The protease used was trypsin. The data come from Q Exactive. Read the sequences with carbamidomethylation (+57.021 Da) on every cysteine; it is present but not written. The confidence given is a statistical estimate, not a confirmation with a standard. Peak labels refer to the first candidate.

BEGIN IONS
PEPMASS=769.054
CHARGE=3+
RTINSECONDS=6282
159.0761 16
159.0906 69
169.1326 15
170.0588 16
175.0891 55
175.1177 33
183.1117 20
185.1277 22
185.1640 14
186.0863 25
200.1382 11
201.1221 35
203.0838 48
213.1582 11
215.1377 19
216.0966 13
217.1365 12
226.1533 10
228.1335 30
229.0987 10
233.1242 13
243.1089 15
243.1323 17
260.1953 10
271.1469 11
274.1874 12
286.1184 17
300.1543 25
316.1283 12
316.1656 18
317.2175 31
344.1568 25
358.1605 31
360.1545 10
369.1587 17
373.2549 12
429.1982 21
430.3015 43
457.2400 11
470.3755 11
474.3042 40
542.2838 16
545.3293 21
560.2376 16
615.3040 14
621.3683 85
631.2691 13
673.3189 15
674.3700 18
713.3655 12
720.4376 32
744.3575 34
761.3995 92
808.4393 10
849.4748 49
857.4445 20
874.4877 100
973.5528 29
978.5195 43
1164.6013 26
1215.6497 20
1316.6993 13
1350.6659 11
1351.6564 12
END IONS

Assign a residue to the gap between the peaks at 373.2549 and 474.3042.
Observed difference: 101.0493. Matching residue: threonine (T). Residue mass: 101.0477.

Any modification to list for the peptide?
Nope.

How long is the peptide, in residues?
The peptide has 20 residues.

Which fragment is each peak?
m/z 175.1177: y1
m/z 274.1874: y2
m/z 373.2549: y3
m/z 474.3042: y4
m/z 621.3683: y5
m/z 720.4376: y6
m/z 849.4748: y7
m/z 978.5195: y8
m/z 1164.6013: y9
m/z 1350.6659: y11
m/z 228.1335: b2
m/z 713.3655: b7
m/z 808.4393: b8-18
m/z 200.1382: a2
m/z 286.1184: internal PMG
m/z 300.1543: internal LEG
m/z 358.1605: internal EEV
m/z 429.1982: internal LEGE
m/z 159.0906: Imm-W

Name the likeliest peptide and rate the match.
LNPMGTVLEGEWEEVFTVVR (99%)

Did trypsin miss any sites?
No missed cleavages.